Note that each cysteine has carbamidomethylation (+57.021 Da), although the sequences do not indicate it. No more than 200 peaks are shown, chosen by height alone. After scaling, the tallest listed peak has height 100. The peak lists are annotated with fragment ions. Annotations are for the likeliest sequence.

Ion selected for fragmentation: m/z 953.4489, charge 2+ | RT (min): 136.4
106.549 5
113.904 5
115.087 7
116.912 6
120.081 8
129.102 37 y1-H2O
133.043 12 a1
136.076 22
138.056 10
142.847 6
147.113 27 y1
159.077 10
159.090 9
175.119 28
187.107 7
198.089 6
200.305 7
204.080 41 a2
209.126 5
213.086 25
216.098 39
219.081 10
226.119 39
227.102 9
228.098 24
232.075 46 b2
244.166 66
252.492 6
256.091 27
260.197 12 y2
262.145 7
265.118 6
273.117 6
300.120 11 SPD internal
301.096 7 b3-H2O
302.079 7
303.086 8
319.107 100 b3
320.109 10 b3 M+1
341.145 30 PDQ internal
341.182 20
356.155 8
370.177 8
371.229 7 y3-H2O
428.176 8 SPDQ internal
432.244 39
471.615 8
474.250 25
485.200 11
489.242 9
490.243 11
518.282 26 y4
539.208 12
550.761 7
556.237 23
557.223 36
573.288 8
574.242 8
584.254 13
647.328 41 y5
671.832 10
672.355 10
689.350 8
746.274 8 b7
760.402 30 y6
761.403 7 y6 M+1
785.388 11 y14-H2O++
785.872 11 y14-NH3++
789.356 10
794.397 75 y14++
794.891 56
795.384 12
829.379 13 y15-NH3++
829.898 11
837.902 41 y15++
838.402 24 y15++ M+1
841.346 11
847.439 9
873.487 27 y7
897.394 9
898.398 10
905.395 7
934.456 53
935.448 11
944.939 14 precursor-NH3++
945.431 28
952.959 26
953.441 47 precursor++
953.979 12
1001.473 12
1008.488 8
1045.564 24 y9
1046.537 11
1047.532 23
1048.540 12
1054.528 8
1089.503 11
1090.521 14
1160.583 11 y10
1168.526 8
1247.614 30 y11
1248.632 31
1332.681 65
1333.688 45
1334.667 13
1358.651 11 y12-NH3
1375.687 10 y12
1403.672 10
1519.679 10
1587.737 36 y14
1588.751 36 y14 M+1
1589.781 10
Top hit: CASPDQSDTALLEEELK
Conf.: 99%
PTMs: only the fixed ones; Formula: C78H128N20O33S; Monoisotopic mass: 1904.8673 Da; Share of listed intensity explained: 41%; Taxon: Homo sapiens; Neutral mass: 1904.883 Da; Stretches of unproven order: C1-A2, P4-D5, T9-A10

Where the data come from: This one is from Homo sapiens. The sample: material: colorectal tissue, microdissected cells (FFPE); clinical group: adenoma. Frag. method: HCD.